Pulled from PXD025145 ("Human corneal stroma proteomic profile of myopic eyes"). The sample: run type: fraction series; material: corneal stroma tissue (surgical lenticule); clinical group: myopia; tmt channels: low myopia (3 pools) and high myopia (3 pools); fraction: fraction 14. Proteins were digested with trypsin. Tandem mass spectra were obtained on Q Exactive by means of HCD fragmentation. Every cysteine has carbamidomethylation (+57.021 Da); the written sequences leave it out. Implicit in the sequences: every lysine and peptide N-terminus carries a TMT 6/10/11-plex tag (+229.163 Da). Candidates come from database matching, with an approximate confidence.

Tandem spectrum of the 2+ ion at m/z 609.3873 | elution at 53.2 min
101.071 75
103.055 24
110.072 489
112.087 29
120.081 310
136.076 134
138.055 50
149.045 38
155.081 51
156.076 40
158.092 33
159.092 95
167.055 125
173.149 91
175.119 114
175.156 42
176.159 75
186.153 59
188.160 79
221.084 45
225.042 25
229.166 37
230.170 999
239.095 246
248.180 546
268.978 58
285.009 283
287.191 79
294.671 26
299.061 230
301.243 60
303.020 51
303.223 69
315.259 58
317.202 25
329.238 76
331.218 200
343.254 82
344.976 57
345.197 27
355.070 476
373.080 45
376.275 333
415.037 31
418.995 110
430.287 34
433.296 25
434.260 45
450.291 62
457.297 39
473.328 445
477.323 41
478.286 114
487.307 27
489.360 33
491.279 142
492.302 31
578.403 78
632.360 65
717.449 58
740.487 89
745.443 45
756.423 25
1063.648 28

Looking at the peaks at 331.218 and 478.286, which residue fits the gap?
The observed gap, 147.068, agrees with the residue mass of phenylalanine (F), 147.068.

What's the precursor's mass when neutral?
From (m/z − 1.00728) × 2 we get 1216.760 Da.

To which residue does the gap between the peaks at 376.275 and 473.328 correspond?
Taking the difference yields 97.053, in agreement with proline (P), residue mass 97.053.

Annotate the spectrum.
immonium F = 120.081; tag ion = 230.170; a1 = 303.223; b1 = 331.218; y1 = 376.275; a2 = 450.291; y2 = 473.328; b2 = 478.286; b4 = 632.360; a5 = 717.449; y5 = 740.487; b5 = 745.443

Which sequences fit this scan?
TFPGIPK (95%)

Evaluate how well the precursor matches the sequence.
Theory gives m/z 609.3865; the error is then +1.2 ppm.

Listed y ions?
y1, y2 and y5.

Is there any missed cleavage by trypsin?
Zero missed sites.

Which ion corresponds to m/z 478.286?
At m/z 478.286 the ion is b2, which denotes the first 2 residues (TF), charge 1+.